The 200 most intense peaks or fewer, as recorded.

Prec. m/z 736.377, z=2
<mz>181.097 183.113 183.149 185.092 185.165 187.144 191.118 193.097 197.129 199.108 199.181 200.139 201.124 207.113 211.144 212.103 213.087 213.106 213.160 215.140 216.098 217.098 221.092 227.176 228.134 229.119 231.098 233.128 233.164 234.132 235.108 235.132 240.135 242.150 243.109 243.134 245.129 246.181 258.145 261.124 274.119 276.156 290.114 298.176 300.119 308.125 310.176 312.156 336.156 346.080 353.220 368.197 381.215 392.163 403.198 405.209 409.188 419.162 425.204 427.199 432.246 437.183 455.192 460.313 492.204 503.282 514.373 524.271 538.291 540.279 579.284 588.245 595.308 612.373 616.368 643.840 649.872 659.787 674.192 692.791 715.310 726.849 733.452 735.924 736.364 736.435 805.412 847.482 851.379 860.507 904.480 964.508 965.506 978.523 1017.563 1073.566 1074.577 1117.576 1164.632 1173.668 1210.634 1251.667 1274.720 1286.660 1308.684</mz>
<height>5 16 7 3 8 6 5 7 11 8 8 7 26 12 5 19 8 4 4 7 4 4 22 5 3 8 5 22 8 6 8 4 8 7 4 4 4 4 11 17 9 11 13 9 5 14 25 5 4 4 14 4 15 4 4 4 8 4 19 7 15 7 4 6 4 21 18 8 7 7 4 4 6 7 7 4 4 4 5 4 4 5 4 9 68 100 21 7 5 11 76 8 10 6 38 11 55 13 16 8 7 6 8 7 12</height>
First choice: YGSFIVD(-h2o)ALVDYK
Posterior probability: 85%
Close rivals: -
PTMs: dehydration on D7
Elemental formula: C71H102N14O20
Calculated mass: 1470.7395 Da
Share of listed intensity explained: 26%
Bonds covered: 9 of 12
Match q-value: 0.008
Precursor neutral mass: 1470.739 Da
Order not fixed by the main ion series: D7-L9, Y12-K13
Annotated peaks:
310.176,y2 +YK
425.204,y3 +D
524.271,y4 +V
805.412,y7 +D(-h2o)AL
904.480,y8 +V
1017.563,y9 +I
1164.632,y10 +F
1251.667,y11 +S
1308.684,y12 +G
221.092,b2 +YG
308.125,b3 +S
455.192,b4 +F
290.114,b3-H2O
437.183,b4-H2O
193.097,a2
427.199,a4
381.215,internal-IVD(-h2o)A

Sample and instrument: Sample: Saccharomyces cerevisiae. Experimental condition: material: affinity pull-down eluate. Digestion enzyme: trypsin. Acquisition instrument: Orbitrap Fusion Lumos. These are deconvoluted peaks, so an ion of higher charge, the precursor included, can appear at its 1+ m/z.